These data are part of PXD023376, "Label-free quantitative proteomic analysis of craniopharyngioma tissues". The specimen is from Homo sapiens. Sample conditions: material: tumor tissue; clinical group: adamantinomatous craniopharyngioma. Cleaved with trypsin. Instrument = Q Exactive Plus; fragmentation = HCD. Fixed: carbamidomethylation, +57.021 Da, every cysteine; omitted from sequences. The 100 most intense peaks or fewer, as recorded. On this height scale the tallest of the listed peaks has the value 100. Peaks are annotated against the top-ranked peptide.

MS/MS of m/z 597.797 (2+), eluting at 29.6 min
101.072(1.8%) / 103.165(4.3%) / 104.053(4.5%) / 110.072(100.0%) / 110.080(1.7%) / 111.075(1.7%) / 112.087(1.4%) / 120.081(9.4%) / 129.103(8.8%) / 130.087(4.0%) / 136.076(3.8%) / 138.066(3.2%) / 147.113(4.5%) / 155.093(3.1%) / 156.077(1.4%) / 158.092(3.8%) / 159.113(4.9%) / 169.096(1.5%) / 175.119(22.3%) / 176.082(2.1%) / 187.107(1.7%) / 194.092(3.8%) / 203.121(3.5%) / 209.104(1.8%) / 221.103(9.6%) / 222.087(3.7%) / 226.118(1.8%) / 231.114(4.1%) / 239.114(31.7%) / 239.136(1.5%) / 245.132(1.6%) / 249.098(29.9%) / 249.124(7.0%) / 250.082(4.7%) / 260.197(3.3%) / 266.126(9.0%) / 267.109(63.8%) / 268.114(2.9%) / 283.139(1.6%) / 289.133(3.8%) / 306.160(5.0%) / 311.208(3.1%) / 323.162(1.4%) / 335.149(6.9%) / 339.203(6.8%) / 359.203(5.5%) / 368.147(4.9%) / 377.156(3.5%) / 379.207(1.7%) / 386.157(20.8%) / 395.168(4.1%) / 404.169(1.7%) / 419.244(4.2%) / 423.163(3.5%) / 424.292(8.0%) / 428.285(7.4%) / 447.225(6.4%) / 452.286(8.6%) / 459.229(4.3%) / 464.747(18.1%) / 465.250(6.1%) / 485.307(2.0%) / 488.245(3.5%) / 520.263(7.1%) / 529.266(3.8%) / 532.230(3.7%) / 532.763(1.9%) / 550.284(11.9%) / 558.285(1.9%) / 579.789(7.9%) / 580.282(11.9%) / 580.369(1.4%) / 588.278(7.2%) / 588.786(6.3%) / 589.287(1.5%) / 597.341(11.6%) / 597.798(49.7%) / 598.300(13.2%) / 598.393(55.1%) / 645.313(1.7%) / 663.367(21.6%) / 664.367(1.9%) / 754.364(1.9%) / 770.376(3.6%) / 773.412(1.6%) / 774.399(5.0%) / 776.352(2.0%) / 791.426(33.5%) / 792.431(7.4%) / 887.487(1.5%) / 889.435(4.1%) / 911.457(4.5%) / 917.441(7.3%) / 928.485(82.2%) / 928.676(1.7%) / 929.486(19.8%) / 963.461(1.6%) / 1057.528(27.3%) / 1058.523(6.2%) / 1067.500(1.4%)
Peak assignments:
Q immonium	101.07
M immonium	104.05
H immonium	110.07
H immonium isotope	111.08
R-NH3 immonium	112.09
y1-NH3	158.09
y1	175.12
a2	239.11
int(LM)	245.13
b2-H2O	249.10
int(HQ)	266.13
b2	267.11
b2 isotope	268.11
y2-NH3	289.13
y2	306.16
b5++	323.16
int(EHQ-H2O)	377.16
int(HQL)	379.21
b3-H2O	386.16
int(EHQ)	395.17
b3	404.17
y3	419.24
y7++	464.75
y7++ isotope	465.25
y8-H2O++	520.26
y8++	529.27
b4	532.23
y4	550.28
precursor++	597.80
precursor++ isotope	598.30
b5	645.31
y5	663.37
y5 isotope	664.37
y6-NH3	774.40
b6	776.35
y6	791.43
y6 isotope	792.43
b7	889.44
y7-NH3	911.46
y7	928.49
y7 isotope	929.49
y8	1057.53
y8 isotope	1058.52
Rank 1: HEHQLMLMR
P(correct): 99%
Other contenders: none
Formula: C50H83N17O13S2 | Monoisotopic mass: 1193.5798 Da | From protein: Paraspeckle component 1 (PSPC1, Q8WXF1) | Protein positions: 313-321 | Observed mass: 1193.579 Da